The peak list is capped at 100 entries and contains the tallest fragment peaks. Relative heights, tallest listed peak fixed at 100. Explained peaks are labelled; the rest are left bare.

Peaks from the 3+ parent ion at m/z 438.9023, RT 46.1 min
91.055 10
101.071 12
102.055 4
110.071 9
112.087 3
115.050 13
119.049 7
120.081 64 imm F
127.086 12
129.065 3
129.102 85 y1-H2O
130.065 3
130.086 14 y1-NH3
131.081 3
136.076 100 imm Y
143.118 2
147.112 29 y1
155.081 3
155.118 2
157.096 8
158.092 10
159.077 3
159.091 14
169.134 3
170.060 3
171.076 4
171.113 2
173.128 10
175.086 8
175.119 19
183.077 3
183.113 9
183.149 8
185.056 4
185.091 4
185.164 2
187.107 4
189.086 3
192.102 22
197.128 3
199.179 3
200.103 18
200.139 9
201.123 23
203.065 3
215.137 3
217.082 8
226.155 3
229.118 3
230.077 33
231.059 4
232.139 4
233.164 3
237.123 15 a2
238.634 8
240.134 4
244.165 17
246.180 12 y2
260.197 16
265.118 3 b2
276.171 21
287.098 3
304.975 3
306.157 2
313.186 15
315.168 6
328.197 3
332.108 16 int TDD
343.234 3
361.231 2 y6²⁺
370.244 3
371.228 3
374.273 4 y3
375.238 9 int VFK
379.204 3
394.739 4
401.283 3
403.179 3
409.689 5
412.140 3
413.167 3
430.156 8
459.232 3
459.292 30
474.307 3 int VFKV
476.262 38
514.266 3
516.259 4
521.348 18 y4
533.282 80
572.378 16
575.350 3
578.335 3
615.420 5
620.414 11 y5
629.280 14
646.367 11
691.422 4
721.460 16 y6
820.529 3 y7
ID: YTDDVTVFKVK
Posterior probability: 0.99
Competing matches: none in contention
Modified residues: none
Chemical formula: C61H95N13O19
Theoretical neutral mass: 1313.6867 Da
Mass error: -1.3 ppm
Protein match: Protein disulfide-isomerase (DPMN_114495, A0A9D4QRL5)
Protein positions: 212-222
Precursor neutral mass: 1313.685 Da
Residues the ladder does not order: Y1-T2
Likely interfering peptide: GGDLGPFGR (2+), giving 115.050 b2 | 175.119 y1 | 230.077 b3 | 232.139 y2 | 476.262 y4 | 533.282 y5 | 646.367 y6

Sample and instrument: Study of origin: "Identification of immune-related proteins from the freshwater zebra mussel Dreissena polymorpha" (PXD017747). Organism(s): Dreissena polymorpha. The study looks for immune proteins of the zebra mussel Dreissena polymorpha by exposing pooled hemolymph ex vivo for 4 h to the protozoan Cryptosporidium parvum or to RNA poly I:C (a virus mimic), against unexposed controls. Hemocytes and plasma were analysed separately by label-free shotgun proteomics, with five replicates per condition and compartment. The digest was prepared with trypsin. The mass spectrometer was Q Exactive HF.